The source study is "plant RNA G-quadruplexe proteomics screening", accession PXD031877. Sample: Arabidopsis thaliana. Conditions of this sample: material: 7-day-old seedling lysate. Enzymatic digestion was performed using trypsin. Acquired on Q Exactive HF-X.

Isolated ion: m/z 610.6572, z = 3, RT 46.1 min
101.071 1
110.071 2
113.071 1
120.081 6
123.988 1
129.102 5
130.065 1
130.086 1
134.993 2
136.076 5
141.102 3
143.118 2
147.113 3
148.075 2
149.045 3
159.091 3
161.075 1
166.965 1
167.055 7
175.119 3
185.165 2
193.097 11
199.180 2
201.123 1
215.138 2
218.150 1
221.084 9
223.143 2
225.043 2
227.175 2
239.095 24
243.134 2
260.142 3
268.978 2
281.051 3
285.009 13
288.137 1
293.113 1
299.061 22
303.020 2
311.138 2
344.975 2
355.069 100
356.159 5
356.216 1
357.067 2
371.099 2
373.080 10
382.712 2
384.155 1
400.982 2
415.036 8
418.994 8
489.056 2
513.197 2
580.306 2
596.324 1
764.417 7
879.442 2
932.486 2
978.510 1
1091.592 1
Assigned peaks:
110.07  imm H
136.08  imm Y
175.12  y1
193.10  a1
356.16  a2
382.71  y7++
384.16  b2
513.20  b3
596.32  y5
764.42  y7
879.44  y8
978.51  y9
1091.59  y10
Leading candidate: [Carbamidomethyl]-YYEIILVDPAHNAVR [40%]
Measured neutral mass: 1828.950 Da